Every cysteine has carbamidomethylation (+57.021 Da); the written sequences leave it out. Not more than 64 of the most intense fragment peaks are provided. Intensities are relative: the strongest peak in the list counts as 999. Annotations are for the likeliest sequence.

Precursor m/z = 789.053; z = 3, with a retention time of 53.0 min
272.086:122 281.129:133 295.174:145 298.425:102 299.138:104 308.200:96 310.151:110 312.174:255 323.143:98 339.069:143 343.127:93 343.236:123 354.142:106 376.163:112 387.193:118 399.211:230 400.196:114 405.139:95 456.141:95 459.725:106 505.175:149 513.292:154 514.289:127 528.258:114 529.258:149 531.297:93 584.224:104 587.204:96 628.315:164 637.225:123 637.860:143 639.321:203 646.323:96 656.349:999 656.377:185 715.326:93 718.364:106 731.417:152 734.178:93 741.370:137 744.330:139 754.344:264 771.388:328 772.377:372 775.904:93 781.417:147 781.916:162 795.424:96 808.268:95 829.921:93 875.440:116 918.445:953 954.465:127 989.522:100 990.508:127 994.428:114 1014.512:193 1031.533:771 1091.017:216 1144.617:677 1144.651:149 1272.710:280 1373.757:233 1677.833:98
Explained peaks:
| m/z | ion |
|---|---|
| 312.174 | y2 +HR |
| 399.211 | y3 +S |
| 528.258 | y4 +E |
| 656.349 | y5 +K |
| 771.388 | y6 +D |
| 918.445 | y7 +F |
| 459.725 | y7²⁺ |
| 1031.533 | y8 +I |
| 1144.617 | y9 +L |
| 1272.710 | y10 +K |
| 1373.757 | y11 +T |
| 781.417 | y13²⁺ +GM |
| 954.465 | y16²⁺ +CAD |
| 1091.017 | y19²⁺ +ASD |
| 639.321 | y5-NH3 |
| 754.344 | y6-NH3 |
| 1014.512 | y8-NH3 |
| 829.921 | y14-H2O²⁺ |
| 343.236 | TKL internal |
| 354.142 | ESH internal |
| 781.916 | y13²⁺+i |
Sequence: AIASDCADGMTKLIFDKESHR
Reliability: 99%
Calculated monoisotopic mass: 2364.1202 Da
Intensity explained: 55%
Bonds covered: 13 of 20
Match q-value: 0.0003
Residues the ladder does not order: A1-I2, A3-D5, C6-D8, G9-M10, H20-R21

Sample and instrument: Digestion enzyme: trypsin.